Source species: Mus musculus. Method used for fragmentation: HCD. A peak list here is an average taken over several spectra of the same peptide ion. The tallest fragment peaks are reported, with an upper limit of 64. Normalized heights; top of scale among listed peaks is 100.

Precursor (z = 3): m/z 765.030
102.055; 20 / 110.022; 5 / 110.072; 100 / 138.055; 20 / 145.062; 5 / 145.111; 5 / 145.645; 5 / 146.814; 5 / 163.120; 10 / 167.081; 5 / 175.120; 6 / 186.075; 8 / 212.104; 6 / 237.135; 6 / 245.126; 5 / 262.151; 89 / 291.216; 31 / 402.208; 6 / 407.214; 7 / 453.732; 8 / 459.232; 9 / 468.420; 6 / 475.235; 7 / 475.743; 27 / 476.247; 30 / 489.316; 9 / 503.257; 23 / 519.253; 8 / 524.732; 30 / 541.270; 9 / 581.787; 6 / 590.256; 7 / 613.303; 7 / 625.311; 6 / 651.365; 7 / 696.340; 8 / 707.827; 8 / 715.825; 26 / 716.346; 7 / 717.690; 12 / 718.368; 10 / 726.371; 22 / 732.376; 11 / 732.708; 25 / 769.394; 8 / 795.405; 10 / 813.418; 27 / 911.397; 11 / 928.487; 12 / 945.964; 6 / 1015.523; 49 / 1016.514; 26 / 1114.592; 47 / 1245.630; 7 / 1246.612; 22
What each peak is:
- 175.120: y1
- 262.151: y2
- 476.247: y4
- 613.303: y5
- 928.487: y8
- 1015.523: y9
- 1114.592: y10
- 1245.630: y11
- 911.397: b7
- 524.732: b8^2+
- 590.256: b9^2+
- 245.126: y2-NH3
- 402.208: b3-H3PO4
- 503.257: b4-H3PO4
- 813.418: b7-H3PO4
- 475.743: b8-H3PO4^2+
- 541.270: b9-H3PO4^2+
- 732.376: prec-H3PO4^3+
- 212.104: int(PN)
- 237.135: int(VH)
- 110.072: imm H
- 145.111: tag ion
- 732.708: prec-H3PO4^3+ M+1
- 1016.514: y9 M+1
Candidate sequences:
#1 [+144.1021]-S[+79.9663]TSTPNVHMVSTTLHVDSR [45%]
#2 [+144.1021]-STS[+79.9663]TPNVHMVSTTLHVDSR [25%]
#3 [+144.1021]-STST[+79.9663]PNVHMVSTTLHVDSR [20%]
#4 [+144.1021]-ST[+79.9663]STPNVHMVSTTLHVDSR [10%]
These differ only in where the modification sits.
Source protein: RAF proto-oncogene serine/threonine-protein kinase (Raf1, Q99N57) | Taxon: Mus musculus